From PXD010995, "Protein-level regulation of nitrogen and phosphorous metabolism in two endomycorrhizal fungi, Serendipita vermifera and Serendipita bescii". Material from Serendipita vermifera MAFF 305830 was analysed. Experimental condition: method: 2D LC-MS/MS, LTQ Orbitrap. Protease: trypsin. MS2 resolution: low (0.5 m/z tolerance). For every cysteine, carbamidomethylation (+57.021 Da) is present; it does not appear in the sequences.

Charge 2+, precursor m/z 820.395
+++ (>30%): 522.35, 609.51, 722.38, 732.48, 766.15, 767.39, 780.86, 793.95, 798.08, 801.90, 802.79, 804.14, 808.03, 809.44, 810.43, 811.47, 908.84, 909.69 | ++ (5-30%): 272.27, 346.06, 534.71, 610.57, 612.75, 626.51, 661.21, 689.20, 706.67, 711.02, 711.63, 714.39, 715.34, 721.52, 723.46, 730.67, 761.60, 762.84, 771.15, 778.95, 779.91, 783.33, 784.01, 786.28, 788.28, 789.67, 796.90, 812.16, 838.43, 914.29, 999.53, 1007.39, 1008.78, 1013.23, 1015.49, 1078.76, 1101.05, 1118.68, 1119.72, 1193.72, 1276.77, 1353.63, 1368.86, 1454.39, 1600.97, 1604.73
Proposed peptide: GQCTDAVVSISSYPR [99%]
Modified residues: only the fixed ones; Chemical formula: C68H110N20O25S; Calculated mass: 1638.7672 Da; Intensity explained: 38%; Bonds covered: 9 of 14; From protein: Uncharacterized protein (M408DRAFT_220239, A0A0C3BM45); Protein positions: 20-34; Precursor neutral mass: 1638.775 Da
Fragment annotation:
272.27  y(2)
346.06  b(3)
522.35  y(4)
609.51  y(5)
610.57  y(5) iso1
714.39  b(7)-H2O
722.38  y(6)
723.46  y(6) iso1
732.48  b(7)
809.44  y(7)
810.43  y(7) iso1
811.47  prec-H2O(2+)
908.84  y(8)
909.69  y(8) iso1
1078.76  y(10)
1118.68  b(11)
1193.72  y(11)
1276.77  y(12)-H2O
1368.86  b(13)